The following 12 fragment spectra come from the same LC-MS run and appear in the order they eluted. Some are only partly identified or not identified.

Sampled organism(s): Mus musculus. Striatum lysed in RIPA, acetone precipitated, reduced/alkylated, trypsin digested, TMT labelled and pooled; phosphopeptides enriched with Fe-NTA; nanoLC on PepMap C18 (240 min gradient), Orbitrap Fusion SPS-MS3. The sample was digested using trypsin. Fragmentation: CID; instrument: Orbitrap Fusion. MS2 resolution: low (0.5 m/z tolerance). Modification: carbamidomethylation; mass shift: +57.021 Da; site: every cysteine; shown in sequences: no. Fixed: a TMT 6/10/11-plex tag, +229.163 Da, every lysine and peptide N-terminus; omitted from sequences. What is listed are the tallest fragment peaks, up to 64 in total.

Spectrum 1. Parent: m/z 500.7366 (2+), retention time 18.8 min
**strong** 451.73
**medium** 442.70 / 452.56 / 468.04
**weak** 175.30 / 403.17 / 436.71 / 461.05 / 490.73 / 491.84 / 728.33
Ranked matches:
1. GGS[Phospho]SLDR (confidence 0.70)
2. GGSS[Phospho]LDR (confidence 0.25)
Positional isomers that this scan does not fully resolve.
Organism: Mus musculus
Fragment annotation for the first candidate: 451.73 = precursor-H3PO4^2 | 491.84 = precursor-H2O^2 | 728.33 = b6-H3PO4 | 175.30 = y1

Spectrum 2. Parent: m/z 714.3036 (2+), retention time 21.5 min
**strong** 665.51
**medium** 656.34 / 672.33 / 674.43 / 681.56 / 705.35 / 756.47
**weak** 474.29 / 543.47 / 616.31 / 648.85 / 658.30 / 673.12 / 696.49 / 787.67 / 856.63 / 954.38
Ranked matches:
1. EDS[Phospho]DGGTGGPAR (confidence 0.90)
Modifications: phosphorylation on S3 | Precursor error: -0.1 ppm | Explained intensity: 81% | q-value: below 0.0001 | Organism: Mus musculus
Fragment annotation: 665.51 = precursor-H3PO4^2 | 705.35 = precursor-H2O^2 | 672.33 = y8 | 756.47 = b4 | 474.29 = b2 | 658.30 = b4-H3PO4 | 543.47 = b3-H3PO4 | 954.38 = y10 | 856.63 = y10-H3PO4

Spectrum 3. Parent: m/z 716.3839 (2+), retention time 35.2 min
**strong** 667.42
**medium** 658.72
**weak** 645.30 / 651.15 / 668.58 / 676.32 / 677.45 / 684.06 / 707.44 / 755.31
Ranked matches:
1. SRS[Phospho]DTSLK (confidence 0.30)
2. S[Phospho]RSDTSLK (confidence 0.25)
3. anything else (confidence 0.45)
Positional isomers that this scan does not fully resolve.
Fragment annotation for the first candidate: 667.42 = precursor-H3PO4^2 | 677.45 = y4 | 707.44 = precursor-H2O^2 | 755.31 = b4

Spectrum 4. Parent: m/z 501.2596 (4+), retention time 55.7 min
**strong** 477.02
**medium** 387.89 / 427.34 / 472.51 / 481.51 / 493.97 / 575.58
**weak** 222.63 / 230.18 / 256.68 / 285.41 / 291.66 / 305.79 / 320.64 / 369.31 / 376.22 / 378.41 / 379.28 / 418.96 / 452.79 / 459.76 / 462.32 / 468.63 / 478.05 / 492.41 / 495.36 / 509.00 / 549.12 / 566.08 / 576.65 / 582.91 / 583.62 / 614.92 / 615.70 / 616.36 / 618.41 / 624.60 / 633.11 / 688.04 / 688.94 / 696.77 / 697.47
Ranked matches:
1. GRS[Phospho]QDYPDRLEK (confidence 0.99)
Modifications: phosphorylation on S3 | Precursor error: +0.3 ppm | Explained intensity: 69% | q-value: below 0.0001 | Organism: Mus musculus
Fragment annotation: 477.02 = precursor-H3PO4^4 | 575.58 = y7^2 | 427.34 = b5^2 | 387.89 = y4^2 | 493.97 = y6^2 | 256.68 = b3-H3PO4^2 | 320.64 = b4-H3PO4^2 | 305.79 = b3^2 | 633.11 = y8^2 | 614.92 = b8^2 | 696.77 = y9^2 | 566.08 = b8-H3PO4^2

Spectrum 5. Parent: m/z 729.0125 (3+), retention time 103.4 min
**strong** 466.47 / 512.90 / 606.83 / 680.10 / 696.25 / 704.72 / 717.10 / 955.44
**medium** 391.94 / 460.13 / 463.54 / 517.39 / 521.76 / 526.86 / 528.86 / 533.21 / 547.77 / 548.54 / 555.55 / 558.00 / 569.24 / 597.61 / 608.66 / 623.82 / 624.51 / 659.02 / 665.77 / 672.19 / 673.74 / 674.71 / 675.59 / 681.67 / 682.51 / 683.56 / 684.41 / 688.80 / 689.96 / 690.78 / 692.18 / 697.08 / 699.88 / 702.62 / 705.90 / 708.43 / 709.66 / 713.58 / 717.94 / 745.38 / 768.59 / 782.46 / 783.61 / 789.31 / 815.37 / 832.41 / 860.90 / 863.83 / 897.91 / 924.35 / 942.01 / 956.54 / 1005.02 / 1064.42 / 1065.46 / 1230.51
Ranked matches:
1. S[Phospho]PSDSSTASTPIAEQIER (confidence 0.50)
2. SPS[Phospho]DSSTASTPIAEQIER (confidence 0.25)
3. SPSDS[Phospho]STASTPIAEQIER (confidence 0.05)
4. anything else (confidence 0.20)
Positional isomers that this scan does not fully resolve.
Organism: Mus musculus
Fragment annotation for the first candidate: 955.44 = y8 | 606.83 = b10-H2O^2 | 956.54 = y8+i | 745.38 = y6 or y14^2 | 528.86 = y9^2 | 1230.51 = b10

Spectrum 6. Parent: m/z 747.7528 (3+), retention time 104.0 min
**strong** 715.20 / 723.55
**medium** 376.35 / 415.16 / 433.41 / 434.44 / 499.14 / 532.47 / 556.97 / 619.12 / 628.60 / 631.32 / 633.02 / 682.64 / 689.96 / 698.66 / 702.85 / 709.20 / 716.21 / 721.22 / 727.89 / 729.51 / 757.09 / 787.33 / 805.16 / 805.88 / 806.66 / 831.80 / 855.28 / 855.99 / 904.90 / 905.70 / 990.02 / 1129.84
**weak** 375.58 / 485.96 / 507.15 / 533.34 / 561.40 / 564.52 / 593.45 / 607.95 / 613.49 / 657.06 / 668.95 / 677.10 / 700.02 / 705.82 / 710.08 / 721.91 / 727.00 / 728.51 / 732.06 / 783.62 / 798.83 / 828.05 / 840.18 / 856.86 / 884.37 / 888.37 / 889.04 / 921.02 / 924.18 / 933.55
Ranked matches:
1. KAAS[Phospho]TDLGAGEAVVGK (confidence 0.65)
2. KAAST[Phospho]DLGAGEAVVGK (confidence 0.30)
Positional isomers that this scan does not fully resolve.
Organism: Mus musculus
Fragment annotation for the first candidate: 715.20 = precursor-H3PO4^3 | 532.47 = y3 | 433.41 = y2 | 757.09 = y13^2 or b12-H3PO4^2 | 631.32 = y4 | 805.88 = b12^2 | 556.97 = b6^2 or y10-NH3^2 | 729.51 = b3 | 904.90 = b14^2 | 628.60 = b9-H3PO4^2 | 434.44 = y2+i | 376.35 = y1 | 1129.84 = y10 | 828.05 = y15^2 | 533.34 = y3+i | 564.52 = b7-H3PO4^2 | 657.06 = b10-H3PO4^2

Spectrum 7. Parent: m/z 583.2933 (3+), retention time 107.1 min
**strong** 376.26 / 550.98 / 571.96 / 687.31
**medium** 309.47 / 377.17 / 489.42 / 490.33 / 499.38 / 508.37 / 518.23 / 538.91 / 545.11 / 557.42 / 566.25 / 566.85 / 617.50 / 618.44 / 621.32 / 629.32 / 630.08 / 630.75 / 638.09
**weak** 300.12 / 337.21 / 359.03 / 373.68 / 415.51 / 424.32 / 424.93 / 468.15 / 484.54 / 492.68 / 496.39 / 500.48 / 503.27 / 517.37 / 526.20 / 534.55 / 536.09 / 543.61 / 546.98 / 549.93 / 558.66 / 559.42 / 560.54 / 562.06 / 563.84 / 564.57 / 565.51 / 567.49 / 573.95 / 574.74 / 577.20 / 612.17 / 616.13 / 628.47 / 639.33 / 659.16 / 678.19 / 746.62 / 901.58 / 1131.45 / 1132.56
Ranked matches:
1. SSSWGS[Phospho]TEQLK (confidence 0.40)
2. SSS[Phospho]WGSTEQLK (confidence 0.25)
3. SS[Phospho]SWGSTEQLK (confidence 0.20)
Positional isomers that this scan does not fully resolve.
Organism: Mus musculus
Fragment annotation for the first candidate: 550.98 = precursor-H3PO4^3 | 376.26 = y1 or a2 | 557.42 = b8-H2O^2 | 489.42 = y2 | 638.09 = b10-H3PO4^2 | 617.50 = y3 | 630.75 = b9^2 | 618.44 = y3+i | 629.32 = y8^2 | 424.32 = y5^2 | 517.37 = b8-H3PO4^2 | 746.62 = y4 | 1131.45 = b8 | 1132.56 = b8+i

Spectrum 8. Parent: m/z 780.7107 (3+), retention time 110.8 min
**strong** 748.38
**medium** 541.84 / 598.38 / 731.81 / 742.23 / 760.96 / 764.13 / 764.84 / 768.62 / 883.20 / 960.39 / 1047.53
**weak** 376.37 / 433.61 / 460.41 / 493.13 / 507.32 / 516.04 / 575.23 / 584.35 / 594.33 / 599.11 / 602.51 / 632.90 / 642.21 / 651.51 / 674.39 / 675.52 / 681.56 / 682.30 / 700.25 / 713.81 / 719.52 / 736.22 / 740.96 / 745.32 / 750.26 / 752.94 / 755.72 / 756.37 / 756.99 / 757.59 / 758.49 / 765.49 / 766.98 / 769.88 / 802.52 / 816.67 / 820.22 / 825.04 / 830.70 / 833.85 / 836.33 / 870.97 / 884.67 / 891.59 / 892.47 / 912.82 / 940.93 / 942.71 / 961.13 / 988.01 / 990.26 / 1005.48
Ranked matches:
1. NLHQSGFS[Phospho]LSGTQVDEGVR (confidence 0.90)
2. NLHQS[Phospho]GFSLSGTQVDEGVR (confidence 0.05)
Positional isomers that this scan does not fully resolve.
Modifications: phosphorylation on S8 | Precursor error: -0.3 ppm | Explained intensity: 42% | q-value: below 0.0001 | Organism: Mus musculus
Fragment annotation for the first candidate: 748.38 = precursor-H3PO4^3 | 541.84 = b8-H3PO4^2 | 1047.53 = y10 | 598.38 = b9-H3PO4^2 | 960.39 = y9 | 575.23 = y5 | 594.33 = b3 | 674.39 = y6 | 802.52 = y7 | 675.52 = y6+i

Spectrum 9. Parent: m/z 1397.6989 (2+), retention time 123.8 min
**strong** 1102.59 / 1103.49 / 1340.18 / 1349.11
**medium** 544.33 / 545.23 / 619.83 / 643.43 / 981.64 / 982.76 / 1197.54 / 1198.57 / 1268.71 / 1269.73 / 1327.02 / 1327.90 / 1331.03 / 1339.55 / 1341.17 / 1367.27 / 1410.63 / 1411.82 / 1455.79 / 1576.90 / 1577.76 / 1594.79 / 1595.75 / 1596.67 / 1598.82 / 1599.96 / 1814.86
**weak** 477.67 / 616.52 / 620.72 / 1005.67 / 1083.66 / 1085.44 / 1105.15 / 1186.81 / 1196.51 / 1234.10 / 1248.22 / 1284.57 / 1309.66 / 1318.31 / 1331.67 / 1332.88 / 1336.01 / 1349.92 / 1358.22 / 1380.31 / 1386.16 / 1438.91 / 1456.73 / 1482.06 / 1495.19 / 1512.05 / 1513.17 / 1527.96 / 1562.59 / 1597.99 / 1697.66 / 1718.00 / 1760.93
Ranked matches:
1. QADVPAAVTDAAATT[Phospho]PAAEDAATK (confidence 0.95)
Modifications: phosphorylation on T15 | Precursor error: -0.2 ppm | Explained intensity: 35% | Organism: Mus musculus
Fragment annotation: 1349.11 = precursor-H3PO4^2 | 1102.59 = y9 | 1197.54 = b10 | 1594.79 = b15-H3PO4 | 643.43 = b4 | 544.33 = b3 | 1198.57 = b10+i | 1339.55 = b12 | 1268.71 = b11 | 1411.82 = b13+i | 1410.63 = b13 | 981.64 = b8 | 1814.86 = y17-H3PO4 | 1455.79 = y12 | 1456.73 = y12+i | 1597.99 = y14 | 1005.67 = y8

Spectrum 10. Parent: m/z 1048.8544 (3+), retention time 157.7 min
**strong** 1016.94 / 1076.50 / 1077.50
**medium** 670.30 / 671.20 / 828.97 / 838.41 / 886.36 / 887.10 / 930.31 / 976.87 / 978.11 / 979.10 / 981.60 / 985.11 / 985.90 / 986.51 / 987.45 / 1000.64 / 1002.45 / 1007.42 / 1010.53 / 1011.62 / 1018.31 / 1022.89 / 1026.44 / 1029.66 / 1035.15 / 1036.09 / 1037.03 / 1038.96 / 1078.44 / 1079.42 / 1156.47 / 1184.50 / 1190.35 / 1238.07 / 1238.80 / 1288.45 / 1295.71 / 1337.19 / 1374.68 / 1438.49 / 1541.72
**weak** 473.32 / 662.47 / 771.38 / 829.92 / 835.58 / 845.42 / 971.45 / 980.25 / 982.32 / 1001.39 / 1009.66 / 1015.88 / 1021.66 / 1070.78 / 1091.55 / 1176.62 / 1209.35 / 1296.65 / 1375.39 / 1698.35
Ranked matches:
1. SSS[Phospho]TGNLLDKDDLALPPPDYGTSSR (confidence 0.30)
2. SS[Phospho]STGNLLDKDDLALPPPDYGTSSR (confidence 0.25)
3. S[Phospho]SSTGNLLDKDDLALPPPDYGTSSR (confidence 0.15)
4. SSST[Phospho]GNLLDKDDLALPPPDYGTSSR (confidence 0.10)
Positional isomers that this scan does not fully resolve.
Organism: Mus musculus
Fragment annotation for the first candidate: 1076.50 = y10 | 1035.15 = b15^2 | 986.51 = b15-H3PO4^2 | 670.30 = y6 | 1026.44 = b15-H2O^2 or b15-NH3^2 | 1184.50 = b9 | 1156.47 = a9 | 886.36 = b12^2 | 828.97 = b11^2 | 1541.72 = b10 | 1238.07 = b19^2 | 1029.66 = y17-H2O^2 | 473.32 = b3-H3PO4 | 971.45 = b8-H3PO4 | 771.38 = b10^2

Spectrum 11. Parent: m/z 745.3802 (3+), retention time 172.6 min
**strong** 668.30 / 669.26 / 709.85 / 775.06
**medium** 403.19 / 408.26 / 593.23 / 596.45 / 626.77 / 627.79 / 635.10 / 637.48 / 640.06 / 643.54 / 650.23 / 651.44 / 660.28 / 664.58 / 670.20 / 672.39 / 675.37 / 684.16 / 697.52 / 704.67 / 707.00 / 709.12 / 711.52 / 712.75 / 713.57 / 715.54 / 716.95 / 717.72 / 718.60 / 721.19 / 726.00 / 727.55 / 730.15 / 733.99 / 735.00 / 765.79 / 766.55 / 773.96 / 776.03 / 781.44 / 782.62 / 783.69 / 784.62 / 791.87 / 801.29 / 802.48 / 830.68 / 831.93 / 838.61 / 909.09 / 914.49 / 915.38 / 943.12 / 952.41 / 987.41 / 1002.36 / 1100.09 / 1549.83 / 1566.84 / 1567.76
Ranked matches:
1. VSLSNALSS[Phospho]PTSLPPAAAGQG (confidence 0.65)
2. VSLSNALS[Phospho]SPTSLPPAAAGQG (confidence 0.15)
3. VSLSNALSSPT[Phospho]SLPPAAAGQG (confidence 0.05)
4. anything else (confidence 0.15)
Positional isomers that this scan does not fully resolve.
Organism: Mus musculus
Fragment annotation for the first candidate: 775.06 = b13-H2O^2 | 668.30 = y8 | 669.26 = y8+i | 712.75 = precursor-H3PO4^3 | 914.49 = b7 | 684.16 = b11^2 | 635.10 = b11-H3PO4^2 | 783.69 = b14-H3PO4^2 or b13^2 | 801.29 = b6 | 650.23 = y8-H2O | 915.38 = b7+i | 987.41 = b18^2 | 952.41 = b17^2 or y11-NH3 | 727.55 = b12^2 | 781.44 = y9 | 831.93 = b15-H3PO4^2 | 1566.84 = b13 | 1567.76 = b13+i | 943.12 = b17-H2O^2 | 403.19 = y5 | 802.48 = b6+i

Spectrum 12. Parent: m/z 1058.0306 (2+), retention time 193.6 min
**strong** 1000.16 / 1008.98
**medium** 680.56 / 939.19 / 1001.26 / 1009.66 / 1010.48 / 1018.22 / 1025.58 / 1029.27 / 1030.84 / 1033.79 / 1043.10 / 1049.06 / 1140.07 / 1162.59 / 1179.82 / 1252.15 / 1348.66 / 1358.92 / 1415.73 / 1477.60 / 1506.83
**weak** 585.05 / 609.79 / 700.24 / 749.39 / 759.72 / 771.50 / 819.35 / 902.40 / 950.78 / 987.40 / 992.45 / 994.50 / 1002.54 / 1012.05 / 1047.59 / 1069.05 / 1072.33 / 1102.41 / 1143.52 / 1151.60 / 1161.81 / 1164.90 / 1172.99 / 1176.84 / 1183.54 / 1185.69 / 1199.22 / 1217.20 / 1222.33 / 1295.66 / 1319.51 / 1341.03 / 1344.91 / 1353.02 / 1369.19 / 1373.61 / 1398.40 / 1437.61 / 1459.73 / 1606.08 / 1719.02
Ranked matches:
1. S[Phospho]LVGTPYWMAPEVISR (confidence 0.85)
2. anything else (confidence 0.15)
Modifications: phosphorylation on S1 | Precursor error: -0.4 ppm | Explained intensity: 31% | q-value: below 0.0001
Fragment annotation: 1008.98 = precursor-H3PO4^2 | 1049.06 = precursor-H2O^2 | 1348.66 = y11 | 1506.83 = y13 | 1415.73 = b10 | 771.50 = y7 | 749.39 = b5-H2O | 1719.02 = y15 | 902.40 = y8